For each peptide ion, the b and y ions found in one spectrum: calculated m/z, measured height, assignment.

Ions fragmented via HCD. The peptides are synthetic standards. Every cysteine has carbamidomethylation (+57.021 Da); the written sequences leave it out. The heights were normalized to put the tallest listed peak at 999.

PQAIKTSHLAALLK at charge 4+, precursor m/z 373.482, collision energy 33
147.113 896 y1
226.119 999 b2
260.197 541 y2
288.496 93 b8+++
297.156 830 b3
373.281 241 y3
383.253 125 y7++
410.240 146 b4
432.240 462 b8++
444.318 287 y4
488.782 144 b9++
515.355 425 y5
524.301 289 b10++
559.819 275 b11++
628.439 131 y6

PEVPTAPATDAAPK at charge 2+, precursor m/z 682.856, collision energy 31
147.113 71 y1
227.103 999 b2
244.166 95 y2
326.171 483 b3
386.240 32 y4
520.275 171 y11++
569.809 63 y12++
595.309 55 b6
602.314 32 y6
673.352 52 y7
770.404 244 y8
841.441 100 y9
942.489 71 y10
979.473 30 b10
1039.542 741 y11
1138.610 57 y12

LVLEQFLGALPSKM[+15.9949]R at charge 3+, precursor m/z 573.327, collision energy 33
175.119 95 y1
213.160 945 b2
317.671 232 y5++
322.154 30 y2
326.244 82 b3
374.213 34 y6++
409.731 21 y7++
438.242 169 y8++
455.286 44 b4
494.784 162 y9++
537.281 68 y4
568.318 279 y10++
583.345 29 b5
632.348 440 y11++
634.334 999 y5
696.869 467 y12++
730.413 52 b6
747.418 241 y6
753.411 969 y13++
802.945 134 y14++
818.455 129 y7
875.477 758 y8
900.519 27 b8
971.556 36 b9
988.561 274 y9
1135.629 147 y10
1263.688 35 y11

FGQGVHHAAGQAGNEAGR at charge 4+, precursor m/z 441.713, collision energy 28
152.092 10 y3++
175.119 103 y1
205.097 78 b2
232.140 547 y2
273.635 36 y5++
302.146 10 y6++
302.484 9 b9+++
303.178 692 y3
321.491 26 b10+++
333.156 50 b3
364.177 84 b11+++
382.185 44 b7++
390.177 23 b4
417.704 107 b8++
432.220 431 y4
453.222 165 b9++
481.733 290 b10++
487.892 12 b15+++
489.246 13 b5
545.763 999 b11++
546.263 965 y5
581.281 239 b12++
603.284 248 y6
609.792 179 b13++
626.305 44 b6
666.813 95 b14++
674.322 95 y7
731.335 26 b15++
763.363 35 b7
834.401 40 b8
905.438 49 b9
962.459 81 b10
1090.518 9 b11

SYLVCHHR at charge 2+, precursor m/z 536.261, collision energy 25
175.119 343 y1
251.103 688 b2
312.178 285 y2
354.672 247 y5++
364.187 567 b3
411.214 999 y6++
449.237 240 y3
463.255 93 b4
492.745 225 y7++
609.267 848 y4
623.286 37 b5
708.336 877 y5
760.345 101 b6
821.420 600 y6
897.404 140 b7

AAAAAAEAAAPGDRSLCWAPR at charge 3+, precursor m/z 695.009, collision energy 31
143.081 437 b2
175.119 45 y1
214.119 804 b3
272.172 36 y2
285.156 539 b4
343.209 17 y3
356.193 343 b5
427.230 106 b6
523.272 178 y8++
529.288 25 y4
556.273 109 b7
580.785 11 y9++
609.296 25 y10++
627.310 63 b8
657.822 451 y11++
693.341 310 y12++
698.347 31 b9
728.859 519 y13++
764.378 750 y14++
769.384 12 b10
802.403 9 y6
828.899 773 y15++
864.418 999 y16++
889.435 28 y7
899.936 776 y17++
935.455 305 y18++
970.973 166 y19++
1006.492 18 y20++
1045.536 13 y8

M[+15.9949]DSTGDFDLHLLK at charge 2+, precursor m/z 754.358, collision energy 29
147.113 229 y1
260.197 246 y2
263.070 999 b2
350.102 227 b3
373.281 195 y3
443.263 9 y7++
451.149 37 b4
508.171 11 b5
510.340 205 y4
529.287 15 y9++
568.222 19 b10++
579.811 20 y10++
623.327 15 y11++
623.424 150 y5
624.764 7 b11++
738.451 87 y6
770.266 5 b7
885.293 17 b8
885.519 100 y7
998.377 8 b9
1000.546 47 y8
1057.568 179 y9
1135.436 16 b10
1158.615 95 y10
1245.647 52 y11
1360.674 12 y12

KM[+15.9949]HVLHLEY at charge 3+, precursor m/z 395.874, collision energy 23
182.081 778 y1
207.102 38 b3++
256.636 16 b4++
276.138 15 b2
311.124 21 y2
381.708 380 b6++
387.213 21 y6++
413.197 61 b3
438.250 340 b7++
502.771 999 b8++
512.265 55 b4
625.349 32 b5
674.351 41 y5
762.408 37 b6